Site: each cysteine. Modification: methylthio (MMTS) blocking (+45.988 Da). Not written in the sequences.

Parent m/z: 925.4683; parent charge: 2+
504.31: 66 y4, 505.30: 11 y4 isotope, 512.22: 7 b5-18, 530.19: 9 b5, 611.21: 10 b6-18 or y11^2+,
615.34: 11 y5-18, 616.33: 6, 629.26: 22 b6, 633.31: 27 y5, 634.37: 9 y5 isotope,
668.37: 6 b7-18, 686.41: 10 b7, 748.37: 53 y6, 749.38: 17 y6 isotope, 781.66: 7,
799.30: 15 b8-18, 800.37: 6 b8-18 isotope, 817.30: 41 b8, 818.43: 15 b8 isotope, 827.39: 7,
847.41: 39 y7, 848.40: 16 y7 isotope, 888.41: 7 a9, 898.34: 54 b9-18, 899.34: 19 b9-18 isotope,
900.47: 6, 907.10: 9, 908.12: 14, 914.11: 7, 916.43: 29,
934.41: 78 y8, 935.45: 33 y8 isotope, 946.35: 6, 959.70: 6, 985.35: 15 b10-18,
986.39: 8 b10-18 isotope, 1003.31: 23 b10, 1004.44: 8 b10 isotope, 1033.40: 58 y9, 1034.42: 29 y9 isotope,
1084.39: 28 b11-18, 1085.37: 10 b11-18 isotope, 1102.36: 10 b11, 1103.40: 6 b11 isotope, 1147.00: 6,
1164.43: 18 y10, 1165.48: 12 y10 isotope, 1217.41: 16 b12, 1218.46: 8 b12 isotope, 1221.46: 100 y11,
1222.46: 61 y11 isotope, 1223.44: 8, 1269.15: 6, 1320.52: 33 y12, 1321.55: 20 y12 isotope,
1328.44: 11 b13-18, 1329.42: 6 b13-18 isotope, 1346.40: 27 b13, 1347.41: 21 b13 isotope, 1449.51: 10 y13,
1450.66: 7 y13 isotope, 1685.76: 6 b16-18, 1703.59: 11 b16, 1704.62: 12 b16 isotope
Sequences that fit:
1. ASELEVGMVSVDEPLFK - 99%
Formula: C82H132N18O28S; Calculated mass: 1848.9179 Da; Backbone bonds with an ion: 11 of 16; Taxon: Bemisia tabaci; Measured neutral mass: 1848.922 Da

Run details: Organism: Bemisia tabaci. Experimental condition: material: whole adult insects; medium: cotton seedlings. Digestion protease: trypsin. The instrument in this experiment was LTQ Orbitrap Velos. Expect fragment mass errors of up to 0.5 m/z.